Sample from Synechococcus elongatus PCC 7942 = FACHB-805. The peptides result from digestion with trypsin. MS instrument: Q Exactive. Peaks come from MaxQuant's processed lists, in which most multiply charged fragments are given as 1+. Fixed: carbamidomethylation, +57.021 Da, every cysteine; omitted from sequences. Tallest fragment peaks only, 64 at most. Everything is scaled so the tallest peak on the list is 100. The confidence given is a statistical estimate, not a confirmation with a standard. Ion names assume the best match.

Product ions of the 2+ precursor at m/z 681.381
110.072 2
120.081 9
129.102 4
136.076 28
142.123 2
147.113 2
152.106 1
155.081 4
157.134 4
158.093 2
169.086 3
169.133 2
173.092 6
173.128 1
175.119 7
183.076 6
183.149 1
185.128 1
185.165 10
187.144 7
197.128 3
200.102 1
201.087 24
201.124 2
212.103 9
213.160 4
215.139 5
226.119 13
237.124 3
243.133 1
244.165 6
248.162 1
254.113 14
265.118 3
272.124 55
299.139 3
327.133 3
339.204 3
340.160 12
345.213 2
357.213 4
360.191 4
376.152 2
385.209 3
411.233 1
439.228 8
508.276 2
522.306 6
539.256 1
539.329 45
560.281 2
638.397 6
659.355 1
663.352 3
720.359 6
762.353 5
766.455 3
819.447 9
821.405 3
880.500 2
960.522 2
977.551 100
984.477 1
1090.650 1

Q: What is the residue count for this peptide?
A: 13 residues long.

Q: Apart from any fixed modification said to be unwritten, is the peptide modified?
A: No.

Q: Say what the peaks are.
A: 175.119 -> y1 +R, 539.329 -> y5, 638.397 -> y6 +V, 766.455 -> y7 +Q, 880.500 -> y8 +N, 977.551 -> y9 +P, 201.087 -> b2 +EA, 272.124 -> b3 +A, 385.209 -> b4 +L, 158.093 -> y1-NH3, 522.306 -> y5-NH3, 960.522 -> y9-NH3, 183.076 -> b2-H2O, 254.113 -> b3-H2O, 173.092 -> a2, 357.213 -> a4, 155.081 -> int PG, 157.134 -> int AL-CO, 169.133 -> int VP-CO, 185.128 -> int AL, 197.128 -> int VP, 212.103 -> int PN, 340.160 -> int PNQ, 439.228 -> int PNQV

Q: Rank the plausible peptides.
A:
- EAALPNQVPGPLR - confident, 99%

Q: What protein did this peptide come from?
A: Glutathione S-transferase (Synpcc7942_0788, Q31Q49), residues 121 to 133.